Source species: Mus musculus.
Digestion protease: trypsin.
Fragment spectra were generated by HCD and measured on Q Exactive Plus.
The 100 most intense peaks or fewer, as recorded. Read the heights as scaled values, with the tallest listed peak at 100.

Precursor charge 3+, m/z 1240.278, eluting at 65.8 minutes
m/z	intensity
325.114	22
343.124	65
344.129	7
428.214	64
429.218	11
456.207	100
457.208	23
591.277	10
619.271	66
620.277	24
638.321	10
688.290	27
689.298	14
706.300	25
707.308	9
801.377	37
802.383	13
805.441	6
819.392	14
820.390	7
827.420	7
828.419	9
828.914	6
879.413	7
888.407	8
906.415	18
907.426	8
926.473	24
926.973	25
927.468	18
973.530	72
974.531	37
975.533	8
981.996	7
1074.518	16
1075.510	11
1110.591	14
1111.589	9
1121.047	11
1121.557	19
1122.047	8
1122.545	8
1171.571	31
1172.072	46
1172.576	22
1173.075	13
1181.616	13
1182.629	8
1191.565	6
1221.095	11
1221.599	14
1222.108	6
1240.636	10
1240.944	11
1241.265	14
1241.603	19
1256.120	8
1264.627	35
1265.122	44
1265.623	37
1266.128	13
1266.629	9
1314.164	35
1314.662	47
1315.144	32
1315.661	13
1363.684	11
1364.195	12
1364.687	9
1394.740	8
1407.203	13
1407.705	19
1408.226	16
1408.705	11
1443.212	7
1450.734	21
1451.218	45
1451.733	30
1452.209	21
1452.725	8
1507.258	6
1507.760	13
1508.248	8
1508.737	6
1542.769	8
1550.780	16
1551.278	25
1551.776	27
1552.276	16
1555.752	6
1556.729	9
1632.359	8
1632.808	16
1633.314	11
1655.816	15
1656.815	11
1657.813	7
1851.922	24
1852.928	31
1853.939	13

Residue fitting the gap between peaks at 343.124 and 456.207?
The gap amounts to 113.083; the matching residue is leucine or isoleucine (L/I) at residue mass 113.084.

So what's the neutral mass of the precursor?
3717.812 Da [(m/z − 1.00728) × 3].

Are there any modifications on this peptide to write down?
Yep: cyclisation to pyroglutamate on the N-terminus and carbamidomethylation on C23.

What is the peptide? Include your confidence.
[Gln->pyro-Glu]-QSSGLYSLSSVVSVTSSSQPVTC[Carbamidomethyl]NVAHPATNTKVDK
Match probability: 0.99
Other contenders: none close

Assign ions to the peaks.
b4-H2O (325.11) | b4 (343.12) | b4 13C (344.13) | a5 (428.21) | a5 13C (429.22) | b5 (456.21) | b5 13C (457.21) | a6 (591.28) | b6 (619.27) | b6 13C (620.28) | b7-H2O (688.29) | b7-H2O 13C (689.30) | b7 (706.30) | b7 13C (707.31) | b8-H2O (801.38) | b8-H2O 13C (802.38) | y7 (805.44) | b8 (819.39) | b8 13C (820.39) | y15++ (828.42) | y15++ 13C (828.91) | b9-H2O (888.41) | b9 (906.42) | b9 13C (907.43) | y17++ (926.47) | y17++ 13C (926.97) | y17++ 13C2 (927.47) | y9 (973.53) | y9 13C (974.53) | y9 13C2 (975.53) | y18-NH3++ (982.00) | b11-H2O (1074.52) | y10 (1110.59) | y10 13C (1111.59) | y21++ (1121.05) | y21++ 13C (1121.56) | y22++ (1171.57) | y22++ 13C (1172.07) | y22++ 13C2 (1172.58) | y22++ 13C3 (1173.08) | y11 (1181.62) | y11 13C (1182.63) | b12 (1191.57) | y23++ (1221.10) | y23++ 13C (1221.60) | y23++ 13C2 (1222.11) | y24-NH3++ (1256.12) | y24++ (1264.63) | y24++ 13C (1265.12) | y24++ 13C2 (1265.62) | y24++ 13C3 (1266.13) | y25++ (1314.16) | y25++ 13C (1314.66) | y26++ (1363.68) | y26++ 13C (1364.20) | y26++ 13C2 (1364.69) | y13 (1394.74) | y27++ (1407.20) | y27++ 13C (1407.71) | y28++ (1450.73) | y29++ (1507.26) | y29++ 13C (1507.76) | y30++ (1550.78) | y30++ 13C (1551.28) | y30++ 13C2 (1551.78) | y30++ 13C3 (1552.28) | b31-NH3++ (1556.73) | y15 (1655.82) | y15 13C (1656.82) | y15 13C2 (1657.81) | y17 (1851.92) | y17 13C (1852.93) | y17 13C2 (1853.94)

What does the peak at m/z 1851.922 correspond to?
At m/z 1851.922: y17, corresponding to the last 17 residues (PVTCNVAHPATNTKVDK), charge 1+.

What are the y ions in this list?
y7, y9, y10, y11, y13, y15, y17, y21, y22, y23, y24, y25, y26, y27, y28, y29 and y30.